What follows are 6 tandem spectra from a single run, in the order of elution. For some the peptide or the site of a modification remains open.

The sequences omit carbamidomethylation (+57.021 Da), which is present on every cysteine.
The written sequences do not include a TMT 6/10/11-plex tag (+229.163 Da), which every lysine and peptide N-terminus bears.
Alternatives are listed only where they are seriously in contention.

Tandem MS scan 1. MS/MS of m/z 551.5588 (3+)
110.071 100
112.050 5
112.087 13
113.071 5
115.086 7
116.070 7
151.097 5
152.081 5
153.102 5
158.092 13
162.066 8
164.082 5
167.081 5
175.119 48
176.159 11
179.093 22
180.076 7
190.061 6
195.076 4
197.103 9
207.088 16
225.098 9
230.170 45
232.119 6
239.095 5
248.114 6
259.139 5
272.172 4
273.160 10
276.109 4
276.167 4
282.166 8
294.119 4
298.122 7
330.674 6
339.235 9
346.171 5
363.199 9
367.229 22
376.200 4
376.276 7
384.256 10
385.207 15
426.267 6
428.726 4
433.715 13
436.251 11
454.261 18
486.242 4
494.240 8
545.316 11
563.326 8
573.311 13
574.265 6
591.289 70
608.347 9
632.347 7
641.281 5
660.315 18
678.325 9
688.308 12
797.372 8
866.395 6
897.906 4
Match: HSHS(+79.97)HS(+79.97)PMSTR
Confidence: 95%
Chemical formula: C58[13C]4H100N21[15N]O25P2S
Monoisotopic mass: 1651.6530 Da
Explained intensity: 63%
Bond coverage: 7 of 10
Assignments: {"imm(H)": 110.071, "y5": 591.289, "y1": 175.119, "whole tag": 230.170, "b1": 367.229, "y6-H3PO4": 660.315, "b2": 454.261, "SH-H2O internal": 207.088, "y1-NH3": 158.092, "b3-H2O": 573.311, "imm(R-NH3)": 112.087, "b2-H2O": 436.251, "a1": 339.235, "SH internal": 225.098, "y3": 363.199, "SH-CO internal": 197.103, "a3": 563.326, "y4": 494.240, "y7-H3PO4": 797.372, "a2": 426.267, "b4-H3PO4 2+": 330.674, "y5-NH3": 574.265, "y2-NH3": 259.139, "y3-NH3": 346.171, "y2": 276.167}

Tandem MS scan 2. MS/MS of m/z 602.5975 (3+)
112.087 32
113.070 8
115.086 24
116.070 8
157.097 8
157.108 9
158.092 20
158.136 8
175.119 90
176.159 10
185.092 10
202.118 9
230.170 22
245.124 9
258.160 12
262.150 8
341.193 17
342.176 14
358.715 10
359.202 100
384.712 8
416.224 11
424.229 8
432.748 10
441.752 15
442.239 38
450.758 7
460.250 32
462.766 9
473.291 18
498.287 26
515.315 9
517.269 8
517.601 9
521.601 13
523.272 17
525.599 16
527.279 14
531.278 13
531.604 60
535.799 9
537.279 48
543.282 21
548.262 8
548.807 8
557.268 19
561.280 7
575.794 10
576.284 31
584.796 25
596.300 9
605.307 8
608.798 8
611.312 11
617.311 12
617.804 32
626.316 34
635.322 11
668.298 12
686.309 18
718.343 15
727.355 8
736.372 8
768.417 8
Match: ERPSS(+79.97)REDT(+79.97)PSR
Confidence: 80%
Other contenders: ERPS(+79.97)SREDT(+79.97)PSR (15%)
The site of the modification is ambiguous.
Assignments under the best match: {"y3": 359.202, "y1": 175.119, "y4-H3PO4": 442.239, "imm(R-NH3)": 112.087, "b2-NH3": 498.287, "b8-H3PO4 2+": 584.796, "whole tag": 230.170, "y1-NH3": 158.092, "y5-H3PO4": 557.268, "y6-H3PO4": 686.309, "y3-H2O": 341.193, "y3-NH3": 342.176, "b7-H3PO4 2+": 527.279, "b2 2+": 258.160, "PS internal": 185.092, "y1-H2O": 157.108, "y2-NH3": 245.124, "b2": 515.315, "b6-H3PO4 2+": 462.766, "PS-CO internal": 157.097, "y2": 262.150, "b5-H3PO4": 768.417, "b5-H3PO4 2+": 384.712}

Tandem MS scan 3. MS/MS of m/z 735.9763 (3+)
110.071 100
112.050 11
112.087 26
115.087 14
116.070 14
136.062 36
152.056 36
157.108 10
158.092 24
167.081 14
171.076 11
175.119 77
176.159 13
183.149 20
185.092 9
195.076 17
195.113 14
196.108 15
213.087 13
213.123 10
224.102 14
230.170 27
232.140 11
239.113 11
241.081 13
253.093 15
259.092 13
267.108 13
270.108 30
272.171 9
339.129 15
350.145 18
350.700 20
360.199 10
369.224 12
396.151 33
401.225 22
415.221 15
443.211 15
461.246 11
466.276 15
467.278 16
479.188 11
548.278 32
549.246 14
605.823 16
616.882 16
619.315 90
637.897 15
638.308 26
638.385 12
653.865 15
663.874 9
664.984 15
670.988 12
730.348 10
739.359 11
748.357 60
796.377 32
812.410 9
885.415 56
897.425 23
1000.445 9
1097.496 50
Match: SRTGS(+79.97)ES(+79.97)SQTGTSTTSSR
Confidence: 35%
Other contenders: SRTGS(+79.97)ESS(+79.97)QTGTSTTSSR (25%); S(+79.97)RTGSES(+79.97)SQTGTSTTSSR (10%); S(+79.97)RTGSESS(+79.97)QTGTSTTSSR (5%)
The site of the modification is ambiguous.
Assignments under the best match: {"y1": 175.119, "y8": 796.377, "whole tag": 230.170, "imm(R-NH3)": 112.087, "y6": 638.308, "y1-NH3": 158.092, "y9": 897.425, "b5-H3PO4 2+": 350.700, "b6-H3PO4 2+": 415.221, "y7": 739.359, "y1-H2O": 157.108}

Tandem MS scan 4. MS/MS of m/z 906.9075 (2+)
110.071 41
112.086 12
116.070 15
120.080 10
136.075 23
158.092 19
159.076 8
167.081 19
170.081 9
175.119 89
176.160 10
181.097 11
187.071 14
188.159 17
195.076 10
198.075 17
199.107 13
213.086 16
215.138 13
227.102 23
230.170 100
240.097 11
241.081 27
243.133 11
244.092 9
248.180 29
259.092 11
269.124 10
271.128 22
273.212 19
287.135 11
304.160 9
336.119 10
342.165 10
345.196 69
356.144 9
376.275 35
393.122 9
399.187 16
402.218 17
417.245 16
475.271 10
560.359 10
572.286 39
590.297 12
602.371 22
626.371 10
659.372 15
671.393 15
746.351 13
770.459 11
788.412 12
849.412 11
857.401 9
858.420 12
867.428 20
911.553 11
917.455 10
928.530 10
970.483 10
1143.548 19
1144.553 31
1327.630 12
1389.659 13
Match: DGTS(+79.97)PEEEIEIER
Confidence: 90%
Other contenders: DGT(+79.97)SPEEEIEIER (10%)
The site of the modification is ambiguous.
Chemical formula: C69[13C]4H119N17[15N]O33P
Monoisotopic mass: 1811.8029 Da
Explained intensity: 35%
Bond coverage: 9 of 12
Assignments under the best match: {"whole tag": 230.170, "y1": 175.119, "b1": 345.196, "y1-NH3": 158.092, "y9": 1143.548, "b2": 402.218, "y3": 417.245, "y5": 659.372, "imm(R-NH3)": 112.086, "y6": 788.412, "y2-NH3": 287.135, "a3": 475.271, "y7": 917.455, "y2": 304.160, "PEE internal": 356.144}

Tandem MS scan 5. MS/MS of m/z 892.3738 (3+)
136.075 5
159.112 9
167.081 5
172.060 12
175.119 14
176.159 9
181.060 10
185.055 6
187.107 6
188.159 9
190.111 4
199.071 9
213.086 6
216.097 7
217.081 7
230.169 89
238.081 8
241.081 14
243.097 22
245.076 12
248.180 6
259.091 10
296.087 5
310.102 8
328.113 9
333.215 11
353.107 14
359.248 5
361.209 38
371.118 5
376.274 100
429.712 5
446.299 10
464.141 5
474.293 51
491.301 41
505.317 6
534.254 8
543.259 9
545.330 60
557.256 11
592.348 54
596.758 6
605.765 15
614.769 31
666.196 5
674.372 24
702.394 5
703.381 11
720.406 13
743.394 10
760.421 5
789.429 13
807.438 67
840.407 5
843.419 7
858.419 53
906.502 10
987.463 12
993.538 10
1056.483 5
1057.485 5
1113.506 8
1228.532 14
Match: MLAES(+79.97)DES(+79.97)GDEESVSQTDK
Confidence: 95%
Chemical formula: C96[13C]8H171N23[15N]2O50P2S
Monoisotopic mass: 2674.1012 Da
Explained intensity: 71%
Bond coverage: 11 of 18
Assignments: {"y1": 376.274, "whole tag": 230.169, "y5": 807.438, "b3": 545.330, "y3": 592.348, "b6-H3PO4": 858.419, "b2": 474.293, "y2": 491.301, "b1": 361.209, "b4": 674.372, "EE-H2O internal": 241.081, "y4": 720.406, "y5-H2O": 789.429, "b7-H3PO4": 987.463, "DE internal": 245.076, "y4-NH3": 703.381, "a1": 333.215, "y6": 906.502, "y7": 993.538, "b5-H3PO4": 743.394, "EE internal": 259.091, "a2": 446.299, "ES-H2O internal": 199.071, "SV-CO internal": 159.112, "SQ internal": 216.097, "ES internal": 217.081, "SV internal": 187.107, "y4-H2O": 702.394, "y1-NH3": 359.248}

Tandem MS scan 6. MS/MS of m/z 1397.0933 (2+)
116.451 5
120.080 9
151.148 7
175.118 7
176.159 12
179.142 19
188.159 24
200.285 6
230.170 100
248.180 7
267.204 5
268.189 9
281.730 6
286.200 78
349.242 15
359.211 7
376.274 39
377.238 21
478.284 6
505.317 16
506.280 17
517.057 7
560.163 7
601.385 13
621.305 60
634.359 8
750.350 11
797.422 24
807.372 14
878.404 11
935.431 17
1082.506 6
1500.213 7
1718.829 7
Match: FEDEGAGFEESSET(+79.97)GDYEEK
Confidence: 35%
Other contenders: FEDEGAGFEESS(+79.97)ETGDYEEK (35%); FEDEGAGFEES(+79.97)SETGDYEEK (30%)
The site of the modification is ambiguous.
Assignments under the best match: {"whole tag": 230.170, "b3": 621.305, "y1": 376.274, "y4": 797.422, "b1": 377.238, "b7": 935.431, "b2": 506.280, "y2": 505.317, "a1": 349.242, "b5": 807.372, "b6": 878.404, "b4": 750.350, "imm(F)": 120.080, "y3": 634.359, "b8": 1082.506, "a2": 478.284}

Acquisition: The origin of the sample is Homo sapiens. Conditions of this sample: strain: KKU-100; material: biliary tract cancer cells; extract: IMAC phosphopeptide enrichment. Digestion protease: trypsin. Run on Q Exactive.